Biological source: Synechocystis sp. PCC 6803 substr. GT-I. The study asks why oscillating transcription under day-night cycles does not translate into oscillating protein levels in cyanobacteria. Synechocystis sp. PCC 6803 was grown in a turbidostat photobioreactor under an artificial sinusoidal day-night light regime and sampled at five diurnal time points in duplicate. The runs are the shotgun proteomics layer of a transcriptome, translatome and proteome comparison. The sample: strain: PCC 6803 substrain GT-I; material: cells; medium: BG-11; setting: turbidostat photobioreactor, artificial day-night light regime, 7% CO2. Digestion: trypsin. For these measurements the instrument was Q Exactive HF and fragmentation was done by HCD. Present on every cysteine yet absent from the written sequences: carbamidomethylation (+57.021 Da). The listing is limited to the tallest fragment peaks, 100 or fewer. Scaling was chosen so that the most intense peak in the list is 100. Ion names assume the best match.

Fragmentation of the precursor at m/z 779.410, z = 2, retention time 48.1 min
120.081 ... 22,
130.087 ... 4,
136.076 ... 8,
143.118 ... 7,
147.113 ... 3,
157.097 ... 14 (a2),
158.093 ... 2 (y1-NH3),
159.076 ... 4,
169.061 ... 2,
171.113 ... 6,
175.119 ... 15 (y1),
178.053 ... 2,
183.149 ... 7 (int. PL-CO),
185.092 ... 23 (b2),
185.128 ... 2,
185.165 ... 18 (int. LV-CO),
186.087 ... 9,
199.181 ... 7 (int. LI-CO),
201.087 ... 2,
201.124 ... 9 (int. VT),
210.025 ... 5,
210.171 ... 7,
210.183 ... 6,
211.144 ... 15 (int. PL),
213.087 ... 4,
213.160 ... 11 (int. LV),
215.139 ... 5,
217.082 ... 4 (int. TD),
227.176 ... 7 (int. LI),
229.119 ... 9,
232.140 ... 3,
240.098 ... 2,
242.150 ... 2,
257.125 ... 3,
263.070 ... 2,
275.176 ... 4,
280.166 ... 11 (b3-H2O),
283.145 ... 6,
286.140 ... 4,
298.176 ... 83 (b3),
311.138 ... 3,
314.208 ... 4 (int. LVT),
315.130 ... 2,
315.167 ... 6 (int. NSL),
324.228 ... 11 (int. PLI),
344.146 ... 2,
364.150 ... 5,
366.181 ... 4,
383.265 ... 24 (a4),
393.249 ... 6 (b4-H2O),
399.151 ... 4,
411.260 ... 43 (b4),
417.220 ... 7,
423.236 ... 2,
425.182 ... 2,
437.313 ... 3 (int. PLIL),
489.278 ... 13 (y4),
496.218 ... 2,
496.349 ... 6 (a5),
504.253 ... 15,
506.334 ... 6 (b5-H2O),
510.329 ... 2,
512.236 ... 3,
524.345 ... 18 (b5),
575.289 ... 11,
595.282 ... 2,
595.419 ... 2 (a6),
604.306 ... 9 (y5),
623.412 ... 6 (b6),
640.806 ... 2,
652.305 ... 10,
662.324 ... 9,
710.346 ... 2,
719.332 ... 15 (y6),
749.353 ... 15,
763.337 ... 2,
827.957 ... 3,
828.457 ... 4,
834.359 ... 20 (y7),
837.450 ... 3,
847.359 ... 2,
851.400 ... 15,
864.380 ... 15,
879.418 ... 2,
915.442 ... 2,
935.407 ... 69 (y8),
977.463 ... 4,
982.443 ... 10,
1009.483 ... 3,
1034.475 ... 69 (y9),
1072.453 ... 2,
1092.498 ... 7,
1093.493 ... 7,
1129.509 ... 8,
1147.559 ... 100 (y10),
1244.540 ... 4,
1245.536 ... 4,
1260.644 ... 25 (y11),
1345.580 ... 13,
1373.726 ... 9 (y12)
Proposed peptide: SPLILVTDDDNSLR, probability 0.99
Intensity explained: 67% | Cleavages seen: 10 of 13 | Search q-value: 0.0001 | From protein: histidine kinase (sll5059, Q6ZES1) | Location: 13-26 | Taxon: Synechocystis sp.
Likely also present: FYNALM[+15.9949]DAQGIDLDSSASGQGR, charge 3, m/z 778.02; its peaks: y2 232.14, b2 311.14, y4 417.22, b3 425.18, b4 496.22, y5 504.25, y6 575.29, y7 662.32, y8 749.35, y9 864.38, y10 977.46, y11 1092.50